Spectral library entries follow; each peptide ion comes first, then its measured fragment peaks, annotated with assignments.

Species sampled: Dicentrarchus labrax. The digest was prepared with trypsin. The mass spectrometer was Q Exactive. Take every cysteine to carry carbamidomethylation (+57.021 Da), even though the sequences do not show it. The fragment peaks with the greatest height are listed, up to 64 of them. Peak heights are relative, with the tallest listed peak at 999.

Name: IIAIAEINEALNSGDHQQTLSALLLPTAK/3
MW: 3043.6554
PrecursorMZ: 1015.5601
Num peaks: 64
218.150 91 y2
227.175 578 b2
228.134 37 internal IN
244.093 43 internal NE
252.135 55
253.191 41
256.166 98 y5-H2O^2
298.213 711 b3
314.171 125 internal IAE
315.130 56 internal NEA
319.198 52 y3
326.172 56
329.182 41
357.177 52 internal EIN
369.250 180 y7-H2O^2
383.302 99 a4
385.208 148 internal AIAE
398.240 135 y4-H2O
411.297 80 b4
416.251 999 y4
424.219 45
427.255 54 internal IAEI
428.215 42 internal AEIN
470.298 47
482.335 50 b5
498.293 203
529.335 235 y5
557.259 42
611.376 155 b6
642.418 106 y6
668.340 430
741.378 45
755.503 60 y7
767.409 68
826.541 46 y8
896.452 81
913.573 94 y9
947.506 56 y18^2
995.524 42
1004.047 51 y19^2
1039.566 88 y20^2
1092.573 225
1104.088 50 y21^2
1127.703 57 y11
1161.110 111 y22^2
1163.552 50
1179.607 216
1217.652 77 y23^2
1252.595 36
1255.764 54 y12
1282.174 71 y24^2
1309.183 40 y25-NH3^2
1317.694 113 y25^2
1383.818 38 y13
1409.767 38 b14
1410.254 77
1478.776 37
1520.878 48 y14
1692.945 39
1779.958 43 y17
1792.888 47
1894.005 49 y18
1905.964 77
2219.141 64 b21
Confidence: 99%

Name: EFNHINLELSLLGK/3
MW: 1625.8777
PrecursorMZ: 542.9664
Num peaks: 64
120.081 999 immonium F
129.102 591 y1-H2O
130.086 264 y1-NH3
136.076 522
147.113 359 y1
157.133 109
169.097 186
169.133 115
171.113 144 internal LG
173.128 205 internal LS-CO
175.119 216
185.092 104
186.124 213 y2-H2O
191.118 115
199.180 433 internal LL-CO
201.123 386 internal LS
204.134 772 y2
215.139 208 internal LE-CO
227.175 496 internal LL
229.118 145
231.113 313
235.144 202
243.134 115 internal LE
244.165 219
258.144 154
296.197 286 internal LSL-H2O
299.171 146
314.207 186 internal LSL
317.218 617 y3
322.187 181
372.223 177
378.165 104
430.301 259 y4
460.240 527
482.215 342
507.266 114
509.272 157
510.210 509 b4-H2O
517.334 634 y5
527.281 384
528.219 102 b4
532.287 145
576.351 116
589.307 111
607.354 157
616.329 141
623.292 321 b5-H2O
630.419 729 y6
633.334 136
706.424 127
737.335 781 b6-H2O
741.450 157 y7-H2O
743.438 444
744.443 531
755.343 280 b6
759.461 206 y7
802.503 200
821.450 270
822.433 108
850.419 396 b7-H2O
856.521 168
899.555 248
979.462 190 b8-H2O
997.473 110 b8
Confidence: 99%

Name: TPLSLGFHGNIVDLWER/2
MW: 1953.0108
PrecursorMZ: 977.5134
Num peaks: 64
136.076 128
147.113 81
159.092 121 immonium W
171.113 164 a2
173.128 69
175.119 327 y1
181.097 90 b2-H2O
183.149 124 internal PL-CO
199.107 216 b2
211.144 119 internal PL
214.118 73
221.128 160
240.134 73 internal SLG-H2O
241.081 72
244.166 98
250.154 74
258.144 74 internal SLG
280.166 102 internal PLS-H2O
284.140 105
289.096 74
294.181 237 b3-H2O
298.176 128 internal PLS
304.161 77 y2
312.191 170 b3
371.228 84 a4
381.212 284 b4-H2O
399.224 247 b4
426.235 76
484.313 106
490.240 146 y3
494.296 127 b5-H2O
551.319 115 b6-H2O
603.324 999 y4
619.817 110 y10^2
688.401 97
698.386 114 b7-H2O
718.353 242 y5
721.862 102 y12^2
778.402 126 y13^2
817.419 212 y6
821.916 173 y14^2
825.461 79 a8
835.443 105 b8-H2O
853.456 155 b8
878.461 89 y15^2
926.989 143 y16^2
930.501 125 y7
953.492 80
955.494 142
968.505 156 prec-H2O^2
1041.528 113
1044.544 110 y8
1101.568 898 y9
1190.554 143
1238.625 687 y10
1285.643 68
1303.635 73
1351.695 222 b13
1385.695 214 y11
1442.715 731 y12
1456.710 85
1555.798 152 y13
1642.831 171 y14
1755.921 101 y15
Confidence: 99%